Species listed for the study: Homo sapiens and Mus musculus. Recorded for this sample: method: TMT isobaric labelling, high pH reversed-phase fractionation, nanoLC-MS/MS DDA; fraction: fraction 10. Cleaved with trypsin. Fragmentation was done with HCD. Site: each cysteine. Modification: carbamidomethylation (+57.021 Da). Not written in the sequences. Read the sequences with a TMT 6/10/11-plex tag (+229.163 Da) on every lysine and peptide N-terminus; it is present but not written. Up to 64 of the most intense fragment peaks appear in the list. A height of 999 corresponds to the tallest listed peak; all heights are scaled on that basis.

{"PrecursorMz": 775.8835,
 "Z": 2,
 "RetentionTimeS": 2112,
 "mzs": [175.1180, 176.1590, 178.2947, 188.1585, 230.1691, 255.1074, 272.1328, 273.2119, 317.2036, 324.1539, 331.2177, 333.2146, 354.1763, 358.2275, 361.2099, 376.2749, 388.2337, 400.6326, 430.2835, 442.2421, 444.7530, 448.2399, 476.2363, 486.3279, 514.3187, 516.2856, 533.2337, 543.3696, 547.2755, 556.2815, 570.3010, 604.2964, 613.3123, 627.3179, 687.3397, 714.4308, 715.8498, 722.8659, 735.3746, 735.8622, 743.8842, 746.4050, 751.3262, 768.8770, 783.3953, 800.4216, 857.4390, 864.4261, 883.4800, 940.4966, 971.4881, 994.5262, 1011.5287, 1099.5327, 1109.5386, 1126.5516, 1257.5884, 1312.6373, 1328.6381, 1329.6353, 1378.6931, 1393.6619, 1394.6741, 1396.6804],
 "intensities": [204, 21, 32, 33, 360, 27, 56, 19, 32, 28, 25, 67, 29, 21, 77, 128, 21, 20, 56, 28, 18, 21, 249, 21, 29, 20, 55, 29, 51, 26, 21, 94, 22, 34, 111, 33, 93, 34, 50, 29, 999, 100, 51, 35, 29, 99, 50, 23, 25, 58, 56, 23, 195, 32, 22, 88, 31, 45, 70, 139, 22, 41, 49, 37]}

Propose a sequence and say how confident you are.
MDAGM(ox)IGNQVNR (near certain)

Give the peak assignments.
y1 175.1180, whole tag 230.1691, y2-NH3 272.1328, a1 333.2146, b1 361.2099, y3 388.2337, a2 448.2399, b2 476.2363, y4 516.2856, b3 547.2755, b4 604.2964, y5-NH3 613.3123, y6 687.3397, precursor-CH4SO^2+ 743.8842, b5 751.3262, y7-NH3 783.3953, y7 800.4216, b7-CH4SO 857.4390, b6 864.4261, y9-CH4SO 940.4966, y10-CH4SO 1011.5287, b9-CH4SO 1099.5327, y11-CH4SO 1126.5516

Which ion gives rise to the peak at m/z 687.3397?
The peak at m/z 687.3397 is assigned to y6, which represents the last 6 residues (GNQVNR), charge 1+.